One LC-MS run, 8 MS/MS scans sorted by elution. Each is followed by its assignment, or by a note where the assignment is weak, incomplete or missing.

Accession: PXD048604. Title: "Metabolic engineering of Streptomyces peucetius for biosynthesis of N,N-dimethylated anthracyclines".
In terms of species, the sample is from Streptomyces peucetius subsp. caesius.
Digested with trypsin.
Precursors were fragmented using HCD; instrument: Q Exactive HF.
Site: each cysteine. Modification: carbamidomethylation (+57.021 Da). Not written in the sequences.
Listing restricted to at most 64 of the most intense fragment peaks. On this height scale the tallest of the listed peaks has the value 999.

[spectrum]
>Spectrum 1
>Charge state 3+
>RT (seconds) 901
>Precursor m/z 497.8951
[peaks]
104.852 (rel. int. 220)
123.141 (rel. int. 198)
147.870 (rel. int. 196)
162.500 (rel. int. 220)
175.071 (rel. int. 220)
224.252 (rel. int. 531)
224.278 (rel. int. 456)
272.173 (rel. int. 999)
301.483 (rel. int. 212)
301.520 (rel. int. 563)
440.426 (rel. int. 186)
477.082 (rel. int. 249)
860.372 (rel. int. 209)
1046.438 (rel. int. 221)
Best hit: SSGETTQEERDPR - 60%; else something else - 40%
Ion assignments:
- b2, 175.071
- y2, 272.173

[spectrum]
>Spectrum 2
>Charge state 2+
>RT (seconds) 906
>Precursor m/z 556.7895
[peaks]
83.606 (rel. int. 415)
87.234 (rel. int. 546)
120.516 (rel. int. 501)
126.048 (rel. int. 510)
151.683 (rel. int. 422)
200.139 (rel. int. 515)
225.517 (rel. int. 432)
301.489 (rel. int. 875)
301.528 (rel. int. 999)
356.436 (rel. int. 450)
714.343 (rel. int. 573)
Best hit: AQAKPPEDTR - 45%; else something else - 55%
Ion assignments:
- y6, 714.343

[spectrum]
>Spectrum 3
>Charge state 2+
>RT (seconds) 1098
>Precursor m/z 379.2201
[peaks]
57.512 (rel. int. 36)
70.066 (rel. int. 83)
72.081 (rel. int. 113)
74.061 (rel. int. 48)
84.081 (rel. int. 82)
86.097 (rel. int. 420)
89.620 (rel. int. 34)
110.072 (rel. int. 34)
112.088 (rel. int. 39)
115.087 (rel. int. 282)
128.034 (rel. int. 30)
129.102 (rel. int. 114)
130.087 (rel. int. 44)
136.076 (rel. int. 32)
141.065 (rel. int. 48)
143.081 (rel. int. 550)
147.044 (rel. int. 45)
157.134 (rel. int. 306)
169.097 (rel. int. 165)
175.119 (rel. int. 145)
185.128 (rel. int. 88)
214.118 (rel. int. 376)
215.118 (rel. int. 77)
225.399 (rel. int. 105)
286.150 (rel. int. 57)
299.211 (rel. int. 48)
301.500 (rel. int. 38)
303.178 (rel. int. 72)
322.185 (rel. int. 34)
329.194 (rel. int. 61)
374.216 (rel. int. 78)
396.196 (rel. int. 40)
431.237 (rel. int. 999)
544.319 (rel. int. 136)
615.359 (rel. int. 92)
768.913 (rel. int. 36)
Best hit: AAAIGAAGR - 95%
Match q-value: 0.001
Ion assignments:
- imm L/I, 86.097
- imm R-NH3, 112.088
- a2, 115.087
- b2, 143.081
- AI-CO internal, 157.134
- y1, 175.119
- AI internal, 185.128
- b3, 214.118
- y3-NH3, 286.150
- y3, 303.178
- y4, 374.216
- y5, 431.237
- y6, 544.319
- y7, 615.359

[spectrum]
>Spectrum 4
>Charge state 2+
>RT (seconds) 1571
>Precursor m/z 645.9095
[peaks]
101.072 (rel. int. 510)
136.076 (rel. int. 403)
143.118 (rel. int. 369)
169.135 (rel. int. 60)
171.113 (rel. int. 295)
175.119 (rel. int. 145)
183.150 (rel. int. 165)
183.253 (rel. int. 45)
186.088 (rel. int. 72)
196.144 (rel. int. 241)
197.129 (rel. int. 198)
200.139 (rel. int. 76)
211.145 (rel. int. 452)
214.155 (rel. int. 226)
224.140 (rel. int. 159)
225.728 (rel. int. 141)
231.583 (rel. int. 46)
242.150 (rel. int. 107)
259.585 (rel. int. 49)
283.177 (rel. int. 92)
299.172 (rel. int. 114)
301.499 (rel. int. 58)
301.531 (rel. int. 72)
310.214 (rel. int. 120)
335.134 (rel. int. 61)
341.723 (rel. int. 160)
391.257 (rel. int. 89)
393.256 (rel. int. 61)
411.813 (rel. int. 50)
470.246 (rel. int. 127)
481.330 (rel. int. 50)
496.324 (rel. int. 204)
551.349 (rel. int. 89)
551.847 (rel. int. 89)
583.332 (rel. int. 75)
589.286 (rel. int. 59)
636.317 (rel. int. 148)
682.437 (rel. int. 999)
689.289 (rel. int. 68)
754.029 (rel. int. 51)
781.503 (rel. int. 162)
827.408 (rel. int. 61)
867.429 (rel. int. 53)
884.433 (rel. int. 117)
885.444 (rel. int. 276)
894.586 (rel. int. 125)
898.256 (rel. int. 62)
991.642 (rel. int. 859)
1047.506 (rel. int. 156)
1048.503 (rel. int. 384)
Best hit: not identified
Part of the spectrum fits: GLQPLVPGKKPR (2+, m/z 645.41): b2 171.113, y1 175.119, b3 299.172, y6 682.437, y7 781.503, y8 894.586, y9 991.642

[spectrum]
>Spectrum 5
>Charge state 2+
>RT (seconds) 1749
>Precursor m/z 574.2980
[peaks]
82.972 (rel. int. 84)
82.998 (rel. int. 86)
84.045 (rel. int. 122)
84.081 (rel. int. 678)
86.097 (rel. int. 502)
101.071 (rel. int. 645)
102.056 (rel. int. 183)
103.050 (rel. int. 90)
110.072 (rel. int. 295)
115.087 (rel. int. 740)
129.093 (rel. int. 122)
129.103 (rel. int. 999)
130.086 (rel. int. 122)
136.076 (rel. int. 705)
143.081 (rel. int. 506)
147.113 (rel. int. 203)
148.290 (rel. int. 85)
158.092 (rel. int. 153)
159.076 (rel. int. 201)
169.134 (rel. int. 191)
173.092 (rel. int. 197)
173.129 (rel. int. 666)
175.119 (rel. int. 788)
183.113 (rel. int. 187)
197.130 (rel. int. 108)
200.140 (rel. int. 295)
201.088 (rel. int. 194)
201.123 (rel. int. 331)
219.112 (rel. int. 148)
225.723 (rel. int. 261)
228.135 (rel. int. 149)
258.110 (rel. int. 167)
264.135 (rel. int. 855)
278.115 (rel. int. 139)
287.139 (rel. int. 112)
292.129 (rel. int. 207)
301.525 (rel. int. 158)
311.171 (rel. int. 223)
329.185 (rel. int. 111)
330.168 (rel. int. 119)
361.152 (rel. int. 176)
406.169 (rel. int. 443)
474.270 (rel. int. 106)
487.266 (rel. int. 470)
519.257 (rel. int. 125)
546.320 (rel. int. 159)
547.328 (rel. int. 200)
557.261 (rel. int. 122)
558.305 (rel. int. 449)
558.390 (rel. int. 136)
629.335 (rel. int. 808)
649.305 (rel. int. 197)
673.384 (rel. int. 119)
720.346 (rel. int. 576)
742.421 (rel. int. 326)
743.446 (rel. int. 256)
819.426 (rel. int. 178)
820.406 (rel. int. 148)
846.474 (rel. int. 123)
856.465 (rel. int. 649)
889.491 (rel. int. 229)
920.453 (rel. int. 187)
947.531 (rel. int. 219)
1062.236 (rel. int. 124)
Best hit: GAVTVATNMAGR - 70%; else something else - 30%
Ion assignments:
- a2, 101.071
- y1-NH3, 158.092
- y1, 175.119
- a3, 200.140
- b3, 228.135
- b4-H2O, 311.171
- b4, 329.185
- y6, 649.305
- y7, 720.346
- y8, 819.426
- y9, 920.453

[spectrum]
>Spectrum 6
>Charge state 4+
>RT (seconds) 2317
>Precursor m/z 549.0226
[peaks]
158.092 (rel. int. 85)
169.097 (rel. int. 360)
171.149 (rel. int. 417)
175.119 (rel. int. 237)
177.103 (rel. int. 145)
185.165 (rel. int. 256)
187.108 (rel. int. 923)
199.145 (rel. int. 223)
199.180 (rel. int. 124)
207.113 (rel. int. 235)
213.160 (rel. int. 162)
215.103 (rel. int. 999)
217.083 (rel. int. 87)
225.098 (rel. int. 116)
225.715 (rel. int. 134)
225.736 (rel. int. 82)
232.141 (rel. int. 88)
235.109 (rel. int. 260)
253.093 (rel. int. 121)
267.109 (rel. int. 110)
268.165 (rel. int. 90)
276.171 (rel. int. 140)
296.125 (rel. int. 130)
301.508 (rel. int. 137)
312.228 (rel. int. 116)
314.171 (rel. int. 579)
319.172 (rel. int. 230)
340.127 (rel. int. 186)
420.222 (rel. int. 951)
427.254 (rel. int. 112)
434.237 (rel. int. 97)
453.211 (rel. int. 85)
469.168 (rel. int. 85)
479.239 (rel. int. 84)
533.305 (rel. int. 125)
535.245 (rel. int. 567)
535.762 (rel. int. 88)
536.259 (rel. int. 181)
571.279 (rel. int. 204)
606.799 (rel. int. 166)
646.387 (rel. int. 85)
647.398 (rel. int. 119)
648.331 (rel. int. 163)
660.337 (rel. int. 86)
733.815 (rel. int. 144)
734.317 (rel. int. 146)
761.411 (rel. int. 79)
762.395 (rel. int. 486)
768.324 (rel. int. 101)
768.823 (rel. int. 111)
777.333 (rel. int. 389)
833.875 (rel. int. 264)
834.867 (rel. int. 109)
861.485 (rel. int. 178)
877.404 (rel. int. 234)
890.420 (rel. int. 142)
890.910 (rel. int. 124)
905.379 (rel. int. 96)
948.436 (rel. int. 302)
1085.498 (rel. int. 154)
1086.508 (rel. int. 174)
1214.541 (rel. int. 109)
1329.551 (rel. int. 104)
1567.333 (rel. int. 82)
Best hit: unidentified

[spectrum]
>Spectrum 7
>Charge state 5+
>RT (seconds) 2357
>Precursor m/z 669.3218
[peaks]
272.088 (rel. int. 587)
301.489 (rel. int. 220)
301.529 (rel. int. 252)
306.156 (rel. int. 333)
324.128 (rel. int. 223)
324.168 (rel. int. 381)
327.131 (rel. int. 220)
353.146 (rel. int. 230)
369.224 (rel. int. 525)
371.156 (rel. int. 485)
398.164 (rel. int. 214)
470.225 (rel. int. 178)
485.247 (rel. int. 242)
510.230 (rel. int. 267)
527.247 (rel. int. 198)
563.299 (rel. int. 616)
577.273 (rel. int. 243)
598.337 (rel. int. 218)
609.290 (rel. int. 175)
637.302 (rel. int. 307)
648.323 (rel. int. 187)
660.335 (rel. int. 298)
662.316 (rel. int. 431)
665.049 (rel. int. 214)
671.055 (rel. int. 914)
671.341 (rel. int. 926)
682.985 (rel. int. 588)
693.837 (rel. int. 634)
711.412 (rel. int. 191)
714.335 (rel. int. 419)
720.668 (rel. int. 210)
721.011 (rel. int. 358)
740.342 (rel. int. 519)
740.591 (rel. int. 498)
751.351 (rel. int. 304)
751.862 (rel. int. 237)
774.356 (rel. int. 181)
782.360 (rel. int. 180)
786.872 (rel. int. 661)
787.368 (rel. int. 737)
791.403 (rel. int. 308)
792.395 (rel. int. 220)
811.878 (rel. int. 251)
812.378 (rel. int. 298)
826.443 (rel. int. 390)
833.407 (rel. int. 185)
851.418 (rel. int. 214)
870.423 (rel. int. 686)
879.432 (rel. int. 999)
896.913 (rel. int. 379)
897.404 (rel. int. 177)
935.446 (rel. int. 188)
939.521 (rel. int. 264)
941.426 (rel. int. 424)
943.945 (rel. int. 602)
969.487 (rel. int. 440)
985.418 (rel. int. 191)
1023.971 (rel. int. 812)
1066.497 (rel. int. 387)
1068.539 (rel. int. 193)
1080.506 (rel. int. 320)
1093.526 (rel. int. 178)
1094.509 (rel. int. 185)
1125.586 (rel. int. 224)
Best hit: VVSVHADTTDSAICEGKADIGYYEQTSGGRR - 90%
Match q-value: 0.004
Ion assignments:
- SVH-H2O internal, 306.156
- HAD internal, 324.128
- SVH internal, 324.168
- y9(2+), 527.247
- y11(2+), 637.302
- y18(3+), 682.985
- y12(2+), 693.837
- y19(3+), 720.668
- y13(2+), 751.351
- y14(2+), 786.872
- y14(2+)+i, 787.368
- b8-H2O, 791.403
- y16-H2O(2+), 870.423
- y16(2+), 879.432
- y17-NH3(2+), 935.446
- y17(2+), 943.945
- y18(2+), 1023.971
- y19(2+), 1080.506
- b11-H2O, 1094.509

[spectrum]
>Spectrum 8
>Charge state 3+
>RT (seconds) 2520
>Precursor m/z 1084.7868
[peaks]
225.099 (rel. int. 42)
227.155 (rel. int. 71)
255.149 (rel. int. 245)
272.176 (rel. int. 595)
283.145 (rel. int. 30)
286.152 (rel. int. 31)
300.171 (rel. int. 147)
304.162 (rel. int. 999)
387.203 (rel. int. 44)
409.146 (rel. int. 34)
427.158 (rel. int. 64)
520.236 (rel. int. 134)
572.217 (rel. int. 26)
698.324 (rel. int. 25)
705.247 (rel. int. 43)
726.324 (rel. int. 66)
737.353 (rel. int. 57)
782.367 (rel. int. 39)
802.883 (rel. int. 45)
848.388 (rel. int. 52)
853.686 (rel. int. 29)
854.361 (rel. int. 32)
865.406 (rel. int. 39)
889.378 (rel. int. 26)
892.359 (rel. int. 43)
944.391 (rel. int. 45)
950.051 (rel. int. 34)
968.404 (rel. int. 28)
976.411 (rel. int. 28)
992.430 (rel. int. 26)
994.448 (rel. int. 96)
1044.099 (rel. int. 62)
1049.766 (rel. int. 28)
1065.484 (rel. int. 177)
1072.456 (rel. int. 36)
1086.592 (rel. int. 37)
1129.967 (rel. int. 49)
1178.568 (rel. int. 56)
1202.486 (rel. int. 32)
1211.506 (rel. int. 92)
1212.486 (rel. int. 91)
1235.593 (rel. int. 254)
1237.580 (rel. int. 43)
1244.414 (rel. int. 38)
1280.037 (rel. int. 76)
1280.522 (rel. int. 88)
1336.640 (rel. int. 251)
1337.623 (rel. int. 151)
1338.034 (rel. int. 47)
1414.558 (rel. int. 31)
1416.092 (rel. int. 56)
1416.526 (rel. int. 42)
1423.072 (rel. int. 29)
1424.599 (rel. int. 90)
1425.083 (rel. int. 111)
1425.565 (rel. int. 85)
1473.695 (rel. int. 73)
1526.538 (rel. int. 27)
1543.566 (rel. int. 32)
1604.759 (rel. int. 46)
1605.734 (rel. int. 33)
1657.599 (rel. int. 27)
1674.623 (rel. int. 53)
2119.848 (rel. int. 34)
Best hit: unidentified